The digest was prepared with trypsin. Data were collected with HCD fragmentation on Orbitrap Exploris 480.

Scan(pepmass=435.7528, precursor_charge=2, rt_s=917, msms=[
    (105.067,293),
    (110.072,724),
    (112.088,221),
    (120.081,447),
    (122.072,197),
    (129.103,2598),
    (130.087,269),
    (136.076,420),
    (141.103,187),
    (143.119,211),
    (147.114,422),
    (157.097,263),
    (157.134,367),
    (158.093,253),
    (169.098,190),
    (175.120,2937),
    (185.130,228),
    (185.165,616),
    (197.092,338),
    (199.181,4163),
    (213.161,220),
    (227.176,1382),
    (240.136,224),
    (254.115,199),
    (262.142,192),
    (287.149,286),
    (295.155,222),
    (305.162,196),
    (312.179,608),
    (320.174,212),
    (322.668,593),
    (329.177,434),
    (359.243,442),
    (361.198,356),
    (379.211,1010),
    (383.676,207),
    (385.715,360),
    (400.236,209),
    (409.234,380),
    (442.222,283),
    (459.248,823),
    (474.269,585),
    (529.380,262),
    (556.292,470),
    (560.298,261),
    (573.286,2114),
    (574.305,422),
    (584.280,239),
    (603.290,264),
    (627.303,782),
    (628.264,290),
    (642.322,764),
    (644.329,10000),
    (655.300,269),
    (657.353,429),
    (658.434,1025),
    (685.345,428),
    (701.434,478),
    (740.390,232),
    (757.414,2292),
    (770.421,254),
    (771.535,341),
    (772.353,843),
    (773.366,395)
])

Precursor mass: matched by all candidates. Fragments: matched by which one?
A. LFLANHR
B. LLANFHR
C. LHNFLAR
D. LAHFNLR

Pick B, LLANFHR.

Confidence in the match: 0.99
Peak assignments: imm H (110.07), imm R-NH3 (112.09), imm F (120.08), LA-CO internal (157.13), y1-NH3 (158.09), y1 (175.12), LA internal (185.13), a2 (199.18), b2 (227.18), y4^2+ (287.15), y2-NH3 (295.16), y2 (312.18), y5^2+ (322.67), y6^2+ (379.21), y3-NH3 (442.22), y3 (459.25), y4 (573.29), y5-NH3 (627.30), y5 (644.33), y6-NH3 (740.39), y6 (757.41)